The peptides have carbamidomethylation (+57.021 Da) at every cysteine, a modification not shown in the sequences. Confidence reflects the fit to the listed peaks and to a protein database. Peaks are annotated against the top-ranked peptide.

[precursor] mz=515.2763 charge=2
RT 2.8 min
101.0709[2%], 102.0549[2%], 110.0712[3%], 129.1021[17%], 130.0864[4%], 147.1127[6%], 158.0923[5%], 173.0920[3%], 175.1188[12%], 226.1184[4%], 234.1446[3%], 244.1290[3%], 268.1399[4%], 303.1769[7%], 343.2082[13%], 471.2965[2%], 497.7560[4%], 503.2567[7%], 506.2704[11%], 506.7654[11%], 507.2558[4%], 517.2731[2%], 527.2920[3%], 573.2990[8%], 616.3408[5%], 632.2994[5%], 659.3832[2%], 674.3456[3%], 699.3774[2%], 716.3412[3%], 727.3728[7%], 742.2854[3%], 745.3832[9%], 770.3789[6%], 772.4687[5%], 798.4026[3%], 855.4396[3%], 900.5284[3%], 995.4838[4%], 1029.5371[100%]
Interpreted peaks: 1029.5371 parent; 175.1188 y1; 506.7654 parent-NH3++; 506.2704 parent-H2O++; 745.3832 y7; 503.2567 y5; 303.1769 y3; 727.3728 b6; 632.2994 y6; 158.0923 y1-NH3; 268.1399 b2-NH3; 527.2920 b4; 798.4026 b7; 699.3774 a6; 101.0709 a1; 102.0549 imm. E
Candidate peptides:
#1 QRLEAEAGR	99%
Modifications: none
Calculated mass: 1028.5363 Da
Bond coverage: 6 of 8
Precursor neutral mass: 1028.538 Da
Stretches of unproven order: Q1-R2, A5-E6

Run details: Protease: trypsin. Analysis was carried out on Orbitrap Fusion Lumos.